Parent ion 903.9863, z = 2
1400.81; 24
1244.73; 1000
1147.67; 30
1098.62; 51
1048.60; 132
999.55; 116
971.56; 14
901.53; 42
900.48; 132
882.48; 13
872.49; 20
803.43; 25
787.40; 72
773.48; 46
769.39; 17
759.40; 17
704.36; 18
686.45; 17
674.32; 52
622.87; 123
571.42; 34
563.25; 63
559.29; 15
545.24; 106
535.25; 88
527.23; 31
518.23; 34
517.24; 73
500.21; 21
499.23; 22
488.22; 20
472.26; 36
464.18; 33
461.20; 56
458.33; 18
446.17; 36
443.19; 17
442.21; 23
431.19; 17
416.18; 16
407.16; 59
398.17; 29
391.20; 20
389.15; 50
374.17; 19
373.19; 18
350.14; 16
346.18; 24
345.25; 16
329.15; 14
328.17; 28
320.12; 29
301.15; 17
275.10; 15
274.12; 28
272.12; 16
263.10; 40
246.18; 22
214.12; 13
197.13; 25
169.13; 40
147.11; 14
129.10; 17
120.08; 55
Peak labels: y1 147.11, y2 246.18, y3 345.25, y4 458.33, y5 571.42, y6 686.45, y7 773.48, y8 901.53, y9 1048.60, y10 1147.67, y11 1244.73, y11²⁺ 622.87, y13 1400.81, b4 407.16, b5 464.18, b6 563.25, y1-H2O 129.10, b3-H2O 274.12, b4-H2O 389.15, b5-H2O 446.17, b6-H2O 545.24, a6 535.25, internal VP-CO 169.13, internal VP 197.13, internal FD 263.10, internal DGV 272.12, internal FDG 320.12, internal SFD 350.14, internal PVFQ 472.26, internal PVFQS 559.29, internal PVFQSD 674.32, imm F 120.08
Peptide call: GSFDGVPVFQSDLLVVK
How sure: 0.99
Also possible: none
PTMs: none
Chemical formula: C84H131N19O25
Theoretical neutral mass: 1805.9564 Da
Mass error: +0.9 ppm
Bonds covered: 13 of 16
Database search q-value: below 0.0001
Order not fixed by the main ion series: G1-D4

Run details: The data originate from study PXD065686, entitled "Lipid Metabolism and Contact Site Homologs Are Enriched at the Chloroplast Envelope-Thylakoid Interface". The sample comes from Lathyrus oleraceus. Sample details: material: chloroplast membrane fraction; extract: sucrose gradient membrane fraction, in-gel tryptic digest. Proteins were cut into peptides with trypsin. Mass spectrometer: Orbitrap Eclipse.